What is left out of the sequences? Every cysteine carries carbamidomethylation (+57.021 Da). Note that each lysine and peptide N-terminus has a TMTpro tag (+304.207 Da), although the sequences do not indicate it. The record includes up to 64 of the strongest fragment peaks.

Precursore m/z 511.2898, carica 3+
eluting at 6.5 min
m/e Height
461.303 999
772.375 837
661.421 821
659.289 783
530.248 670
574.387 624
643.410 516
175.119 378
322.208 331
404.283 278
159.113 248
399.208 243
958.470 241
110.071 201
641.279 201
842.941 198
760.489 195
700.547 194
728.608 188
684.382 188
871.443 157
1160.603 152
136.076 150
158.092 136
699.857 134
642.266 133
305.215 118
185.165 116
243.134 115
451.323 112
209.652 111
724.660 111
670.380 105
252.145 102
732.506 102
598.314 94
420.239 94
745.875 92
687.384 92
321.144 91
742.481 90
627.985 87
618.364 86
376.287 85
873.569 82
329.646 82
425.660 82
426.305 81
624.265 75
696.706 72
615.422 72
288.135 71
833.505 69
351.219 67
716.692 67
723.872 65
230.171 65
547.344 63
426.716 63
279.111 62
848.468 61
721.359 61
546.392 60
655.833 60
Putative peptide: VGISVLEMSHR (confidence 99%)
Chemical formula: C60[13C]7H115N17[15N]2O19S
Calculated monoisotopic mass: 1530.8513 Da
Error: -2.4 ppm
Intensity explained: 66%
Cleavages seen: 9 of 10
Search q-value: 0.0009
Source protein: Phosphoserine aminotransferase (PSAT1, Q9Y617)
Location: 35-45
Precursor neutral mass: 1530.848 Da
Termini: one end was not made by the enzyme
Annotation:
immonium H	110.07
y1-NH3	158.09
y1	175.12
internal LE	243.13
cleaved tag	305.22
y5-H2O²⁺	321.14
a1	376.29
y3	399.21
b1	404.28
b2	461.30
y4	530.25
a3	546.39
b3	574.39
y5-H2O	641.28
y5-NH3	642.27
b4-H2O	643.41
y5	659.29
b4	661.42
b10-H2O²⁺	670.38
b5-H2O	742.48
b5	760.49
y6	772.38
y7	871.44
b6	873.57
y8	958.47

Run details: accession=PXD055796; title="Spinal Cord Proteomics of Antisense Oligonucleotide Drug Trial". The biological material was derived from Homo sapiens. The sample: run type: fraction series; material: spinal cord tissue; extract: high-pH reversed-phase peptide fraction; fraction: 06. Digest: trypsin. Acquisition details: instrument Orbitrap Astral, fragmentation HCD.